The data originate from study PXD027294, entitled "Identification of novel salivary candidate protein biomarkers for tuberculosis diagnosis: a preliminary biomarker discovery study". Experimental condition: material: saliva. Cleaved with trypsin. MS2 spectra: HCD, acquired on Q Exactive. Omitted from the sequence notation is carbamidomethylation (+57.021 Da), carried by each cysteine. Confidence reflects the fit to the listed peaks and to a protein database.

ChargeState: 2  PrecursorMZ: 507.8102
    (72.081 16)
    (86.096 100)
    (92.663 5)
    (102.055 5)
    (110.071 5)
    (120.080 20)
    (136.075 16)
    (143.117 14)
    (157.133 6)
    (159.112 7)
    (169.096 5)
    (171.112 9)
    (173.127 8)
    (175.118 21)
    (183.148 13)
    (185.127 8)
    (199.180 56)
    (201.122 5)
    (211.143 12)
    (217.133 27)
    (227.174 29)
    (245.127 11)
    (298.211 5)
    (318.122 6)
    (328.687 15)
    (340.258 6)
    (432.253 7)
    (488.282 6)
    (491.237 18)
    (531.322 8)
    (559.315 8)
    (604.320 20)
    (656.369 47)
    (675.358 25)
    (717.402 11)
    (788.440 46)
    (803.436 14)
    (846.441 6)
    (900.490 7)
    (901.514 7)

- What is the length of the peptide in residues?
  Peptide length = 9 residues.

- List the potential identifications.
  {"IILALGVCR": 0.99}

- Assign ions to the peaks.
  y1 (175.118), y4 (491.237), y5 (604.320), y6 (675.358), y7 (788.440), b2 (227.174), b3 (340.258), y2-NH3 (318.122), a2 (199.180), internal LG-CO (143.117), internal LA-CO (157.133), internal LG (171.112), internal LA (185.127), internal ILA (298.211), imm. V (72.081), imm. L/I (86.096)

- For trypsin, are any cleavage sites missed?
  Missed cleavages: none.

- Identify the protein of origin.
  Transcobalamin-1 (TCN1, P20061), residues 98 to 106.